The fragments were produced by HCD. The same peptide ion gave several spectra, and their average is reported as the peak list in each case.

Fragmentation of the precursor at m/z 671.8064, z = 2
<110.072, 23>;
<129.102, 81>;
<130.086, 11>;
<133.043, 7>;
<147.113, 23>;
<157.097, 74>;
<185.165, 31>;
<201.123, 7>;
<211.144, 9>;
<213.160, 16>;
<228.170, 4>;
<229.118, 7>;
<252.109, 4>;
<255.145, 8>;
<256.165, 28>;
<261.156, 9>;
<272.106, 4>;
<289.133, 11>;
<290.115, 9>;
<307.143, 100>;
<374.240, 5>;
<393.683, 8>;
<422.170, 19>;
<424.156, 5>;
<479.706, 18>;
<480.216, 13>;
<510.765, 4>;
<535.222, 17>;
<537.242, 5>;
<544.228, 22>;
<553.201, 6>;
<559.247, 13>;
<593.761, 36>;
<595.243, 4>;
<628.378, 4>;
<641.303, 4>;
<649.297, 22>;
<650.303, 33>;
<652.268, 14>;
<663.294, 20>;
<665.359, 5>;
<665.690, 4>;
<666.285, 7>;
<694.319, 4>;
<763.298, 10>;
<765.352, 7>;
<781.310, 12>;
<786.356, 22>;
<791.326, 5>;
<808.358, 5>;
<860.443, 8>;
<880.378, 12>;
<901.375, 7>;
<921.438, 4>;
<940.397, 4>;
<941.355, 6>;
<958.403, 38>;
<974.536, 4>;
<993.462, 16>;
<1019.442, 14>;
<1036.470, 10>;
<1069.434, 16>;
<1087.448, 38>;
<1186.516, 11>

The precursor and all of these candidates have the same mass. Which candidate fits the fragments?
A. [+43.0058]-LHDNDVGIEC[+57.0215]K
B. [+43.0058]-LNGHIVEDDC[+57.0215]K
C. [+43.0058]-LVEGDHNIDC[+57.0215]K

Answer: C
The counts of b and y ions that match are 6 for A, 8 for B and 19 for C.

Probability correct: 99%
Peak identities: 307.143 y_2, 129.102 a_1, 157.097 b_1, 1087.448 y_9, 958.403 y_8, 593.761 y_10(2+), 256.165 b_2, 147.113 y_1, 110.072 immonium H, 786.356 y_6, 544.228 y_9(2+), 649.297 y_5, 663.294 parent-NH3(2+), 422.170 y_3, 479.706 y_8(2+), 535.222 y_9-H2O(2+), 1069.434 y_9-H2O, 1019.442 b_9-NH3, 480.216 int(DHNI), 289.133 y_2-H2O, 1186.516 y_10, 130.086 y_1-NH3, 1036.470 b_9, 290.115 y_2-NH3, 393.683 y_6(2+), 229.118 int(VE), 201.123 int(VE-CO), 133.043 immonium C(cam), 901.375 y_7, 808.358 b_7, 791.326 b_7-NH3, 424.156 int(GDHN), 940.397 y_8-H2O, 252.109 int(HN), 228.170 a_2, 921.438 b_8, 694.319 b_6